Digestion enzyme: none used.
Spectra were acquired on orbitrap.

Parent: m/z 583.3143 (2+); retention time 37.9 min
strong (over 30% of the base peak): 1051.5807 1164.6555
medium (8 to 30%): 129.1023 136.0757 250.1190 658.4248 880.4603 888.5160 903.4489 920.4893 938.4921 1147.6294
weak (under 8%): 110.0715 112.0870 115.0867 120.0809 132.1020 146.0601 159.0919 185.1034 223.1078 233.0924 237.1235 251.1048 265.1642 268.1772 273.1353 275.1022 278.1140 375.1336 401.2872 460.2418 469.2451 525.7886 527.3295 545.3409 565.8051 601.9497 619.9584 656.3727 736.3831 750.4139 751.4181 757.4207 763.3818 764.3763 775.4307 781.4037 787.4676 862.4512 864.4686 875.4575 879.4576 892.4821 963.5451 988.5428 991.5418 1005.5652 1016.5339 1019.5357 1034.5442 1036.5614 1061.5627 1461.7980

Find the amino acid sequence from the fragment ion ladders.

The 2+ precursor ion, m/z 583.3143, has neutral mass 1164.614 Da.

The y series is read from the C-terminus and starts from water plus a proton (19.018):
y1 132.1020: +113.0842 = L/I
y 545.3409: +413.2389 = an open gap
y 658.4248: +113.0839 = L/I
y 787.4676: +129.0428 = E
y 888.5160: +101.0484 = T
y 1051.5807: +163.0647 = Y
From: last y ion; to: whole peptide (MH+); difference: 114.04 = N

So far the sequence reads NYTEL(413.2389 Da)L, with masses in place of the unread parts. Leu and Ile weigh the same, so both are written L.

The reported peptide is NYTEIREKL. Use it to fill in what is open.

REK weighs 413.239, for the gap of 413.2389.
Its calculated mass is 1164.614 Da, and the precursor gives 1164.614.

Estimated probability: 99%
Peak labels:
1051.5807,y8
888.5160,y7
136.0757,imm(Y)
250.1190,a2
658.4248,y5
787.4676,y6
545.3409,y4
132.1020,y1
112.0870,imm(R-NH3)
278.1140,b2
527.3295,y4-H2O